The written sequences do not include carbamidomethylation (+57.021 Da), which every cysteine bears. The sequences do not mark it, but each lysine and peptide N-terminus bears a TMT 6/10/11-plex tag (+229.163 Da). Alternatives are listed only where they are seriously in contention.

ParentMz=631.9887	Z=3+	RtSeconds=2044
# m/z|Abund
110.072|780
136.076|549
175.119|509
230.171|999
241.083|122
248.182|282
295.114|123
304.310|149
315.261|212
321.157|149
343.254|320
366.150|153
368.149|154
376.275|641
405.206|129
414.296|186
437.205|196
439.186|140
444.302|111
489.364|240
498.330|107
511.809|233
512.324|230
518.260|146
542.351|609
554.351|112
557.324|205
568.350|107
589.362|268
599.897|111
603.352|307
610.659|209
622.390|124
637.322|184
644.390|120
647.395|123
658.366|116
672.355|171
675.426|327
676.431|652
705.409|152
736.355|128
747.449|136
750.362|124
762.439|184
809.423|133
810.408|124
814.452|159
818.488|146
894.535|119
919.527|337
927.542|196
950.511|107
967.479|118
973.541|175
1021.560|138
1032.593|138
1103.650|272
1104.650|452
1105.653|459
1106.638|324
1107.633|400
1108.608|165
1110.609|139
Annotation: 175.119 y1, 736.355 y5, 437.205 y6^2+, 414.296 b2, 542.351 b3, 705.409 b4, 762.439 b5, 950.511 b7, 1021.560 b8, 637.322 b10^2+, 557.324 y4-CH4SO, 405.206 y6-CH4SO^2+, 967.479 y8-CH4SO, 610.659 prec-CH4SO^3+, 110.072 imm H, 136.076 imm Y, 230.171 intact tag
Possible identities:
#1 AIQYGTSAHDWM(ox)LR (near certain, 98%)
PTMs: oxidation on M12; Elemental formula: C81[13C]4H129N22[15N]O24S; Calculated mass: 1892.9406 Da; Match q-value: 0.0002; Protein: Branched-chain-amino-acid aminotransferase, mitochondrial (Bcat2, O35854); Protein positions: 379-392; Neutral mass: 1892.944 Da; Order not fixed by the main ion series: A1-I2, T6-S7, W11-L13

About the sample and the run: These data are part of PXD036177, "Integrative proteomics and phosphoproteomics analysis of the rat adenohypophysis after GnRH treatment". The sample comes from Rattus norvegicus. The peptides come from proteins digested with trypsin. For these measurements the instrument was Q Exactive HF and fragmentation was done by HCD.